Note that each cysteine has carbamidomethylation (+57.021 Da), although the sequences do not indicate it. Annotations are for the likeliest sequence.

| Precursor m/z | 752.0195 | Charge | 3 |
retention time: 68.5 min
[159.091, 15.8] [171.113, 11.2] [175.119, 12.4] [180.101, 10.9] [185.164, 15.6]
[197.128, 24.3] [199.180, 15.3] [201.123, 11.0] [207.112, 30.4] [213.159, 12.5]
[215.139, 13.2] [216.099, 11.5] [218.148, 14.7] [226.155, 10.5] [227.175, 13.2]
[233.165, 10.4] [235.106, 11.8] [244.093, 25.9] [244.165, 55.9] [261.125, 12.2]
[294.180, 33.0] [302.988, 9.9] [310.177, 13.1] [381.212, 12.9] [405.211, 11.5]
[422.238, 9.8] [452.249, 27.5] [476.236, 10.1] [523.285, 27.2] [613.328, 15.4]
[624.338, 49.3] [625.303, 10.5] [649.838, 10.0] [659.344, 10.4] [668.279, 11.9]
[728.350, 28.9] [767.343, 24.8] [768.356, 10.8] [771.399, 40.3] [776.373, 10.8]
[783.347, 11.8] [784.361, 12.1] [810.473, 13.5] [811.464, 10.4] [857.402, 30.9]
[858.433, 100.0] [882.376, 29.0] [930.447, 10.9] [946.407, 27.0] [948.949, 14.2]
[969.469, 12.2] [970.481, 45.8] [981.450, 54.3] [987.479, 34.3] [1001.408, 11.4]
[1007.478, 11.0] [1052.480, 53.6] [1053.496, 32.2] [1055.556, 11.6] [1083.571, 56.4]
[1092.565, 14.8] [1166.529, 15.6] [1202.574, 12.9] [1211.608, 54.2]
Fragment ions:
y2 218.148
y3 381.212
y4 452.249
y5 523.285
y6 624.338
y7 771.399
y8 858.433
y9 987.479
y11 1202.574
b5 668.279
b6 767.343
b7 882.376
b8 981.450
b9 1052.480
b10 1166.529
y2-NH3 201.123
y9-H2O 969.469
Candidate: FGYYHVDVANTESFTAAYAK
Probability correct: 99%
Calculated monoisotopic mass: 2253.0378 Da | Error: -0.5 ppm | Intensity explained: 38% | Observed mass: 2253.037 Da | Stretches of unproven order: F1-H5, A19-K20
Probably co-isolated: IRDLDDELLQFK/2 at m/z 752.90, with y2 294.180, y3 422.238, b5 613.328, b7 857.402, b8 970.481, b9 1083.571

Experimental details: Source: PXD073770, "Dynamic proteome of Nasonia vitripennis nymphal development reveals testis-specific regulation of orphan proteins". Taxon: Nasonia vitripennis. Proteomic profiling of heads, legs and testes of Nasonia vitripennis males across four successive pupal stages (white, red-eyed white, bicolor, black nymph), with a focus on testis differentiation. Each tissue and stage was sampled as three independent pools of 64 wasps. Enzyme: trypsin. Mass spectrometer used: Q Exactive HF.